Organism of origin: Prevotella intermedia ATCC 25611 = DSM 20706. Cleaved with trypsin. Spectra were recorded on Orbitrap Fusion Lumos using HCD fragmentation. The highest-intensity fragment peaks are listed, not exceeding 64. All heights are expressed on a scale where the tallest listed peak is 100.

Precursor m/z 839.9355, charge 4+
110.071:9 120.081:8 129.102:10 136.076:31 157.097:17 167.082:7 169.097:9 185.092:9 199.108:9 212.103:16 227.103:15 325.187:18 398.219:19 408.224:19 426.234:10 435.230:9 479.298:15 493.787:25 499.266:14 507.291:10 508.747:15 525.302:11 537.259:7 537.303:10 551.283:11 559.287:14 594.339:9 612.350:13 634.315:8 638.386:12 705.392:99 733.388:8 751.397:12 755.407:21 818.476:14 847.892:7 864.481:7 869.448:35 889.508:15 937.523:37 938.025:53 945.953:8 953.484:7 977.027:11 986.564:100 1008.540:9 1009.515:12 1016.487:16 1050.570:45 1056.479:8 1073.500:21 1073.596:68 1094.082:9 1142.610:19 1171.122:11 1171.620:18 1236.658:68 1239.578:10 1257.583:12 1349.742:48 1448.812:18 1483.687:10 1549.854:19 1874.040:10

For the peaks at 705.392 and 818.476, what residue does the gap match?
With a residue mass of 113.084, leucine or isoleucine (L/I) matches the gap of 113.084.

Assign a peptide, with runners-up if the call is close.
#1 FLHTLE[Methyl]NM[Oxidation]GPSPEPNLTVLYSPALPEGFKK (0.90)

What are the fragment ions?
986.564: y9, 705.392: y6, 1236.658: y11, 1073.596: y10, 938.025: y17^2 iso1, 1349.742: y12, 1050.570: y19^2, 937.523: y17^2, 869.448: b7, 136.076: imm(Y), 493.787: y9^2, 1073.500: b9, 755.407: b6, 1142.610: y21^2, 398.219: b3, 1549.854: y14, 1448.812: y13, 325.187: int PNL, 1171.620: y22^2 iso1, 157.097: int PS-CO, 212.103: int PN, 1016.487: b8, 227.103: int PE, 889.508: y8, 508.747: b8^2, 479.298: y4, 559.287: int PEGFK, 499.266: b4, 818.476: y7, 612.350: b5, 1257.583: b11, 638.386: int PNLTVL, 1009.515: b9-CH4SO, 551.283: int PEPNL, 1171.122: y22^2, 525.302: int PNLTV, 129.102: y1-H2O, 537.303: y10^2, 1239.578: b11-H2O, 1874.040: y17, 1483.687: b13, 426.234: int PNLT, 185.092: int PS, 110.071: imm(H), 199.108: int PE-CO, 1094.082: y20^2, 435.230: b7^2, 169.097: int PA, 594.339: b5-H2O, 120.081: imm(F), 1056.479: b9-NH3, 945.953: b17-H2O^2, 847.892: b15^2, 537.259: b9^2, 953.484: y26^3, 167.082: int PS-H2O

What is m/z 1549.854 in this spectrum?
The ion y14 gives the peak at m/z 1549.854; it corresponds to the last 14 residues (TVLYSPALPEGFKK), charge 1+.

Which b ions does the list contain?
b3, b4, b5, b6, b7, b8, b9, b11, b13 and b15.

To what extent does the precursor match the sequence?
The expected m/z is 839.9363, making the error -1.0 ppm.

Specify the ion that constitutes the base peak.
The peak at m/z 986.564 comes from y9, that is, the last 9 residues (PALPEGFKK), charge 1+.